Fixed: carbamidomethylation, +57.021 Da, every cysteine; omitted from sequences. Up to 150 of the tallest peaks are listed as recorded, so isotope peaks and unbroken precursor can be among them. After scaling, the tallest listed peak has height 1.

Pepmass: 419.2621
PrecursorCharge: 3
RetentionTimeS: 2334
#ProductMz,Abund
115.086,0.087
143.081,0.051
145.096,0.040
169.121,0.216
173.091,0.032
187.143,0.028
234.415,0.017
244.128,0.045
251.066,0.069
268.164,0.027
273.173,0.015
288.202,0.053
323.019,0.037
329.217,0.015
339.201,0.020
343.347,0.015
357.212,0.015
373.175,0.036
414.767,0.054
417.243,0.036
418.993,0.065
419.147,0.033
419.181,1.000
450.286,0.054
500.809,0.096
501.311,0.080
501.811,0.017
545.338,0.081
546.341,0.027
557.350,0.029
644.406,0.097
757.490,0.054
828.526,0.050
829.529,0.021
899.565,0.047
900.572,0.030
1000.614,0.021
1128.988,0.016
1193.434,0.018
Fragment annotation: a2 at 115.086 | b2 at 143.081 | internal TA-CO at 145.096 | internal TA at 173.091 | internal TAA at 244.128 | y4++ at 273.173 | y2 at 288.202 | a4 at 329.217 | b4-H2O at 339.201 | b4 at 357.212 | y7++ at 414.767 | y3 at 417.243 | y8++ at 450.286 | y9++ at 500.809 | y9++ iso1 at 501.311 | y9++ iso2 at 501.811 | y4 at 545.338 | y4 iso1 at 546.341 | y10++ at 557.350 | y5 at 644.406 | y6 at 757.490 | y7 at 828.526 | y7 iso1 at 829.529 | y8 at 899.565 | y8 iso1 at 900.572 | y9 at 1000.614
ID: AAITAALVKELR
Estimated confidence: 0.99
Alternative assignments: none
Mods: none
Mass error: -1.2 ppm
Bond coverage: 9 of 11
Precursor neutral mass: 1254.764 Da

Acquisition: The protease here was trypsin. Spectra were recorded on Orbitrap Fusion Lumos using HCD fragmentation.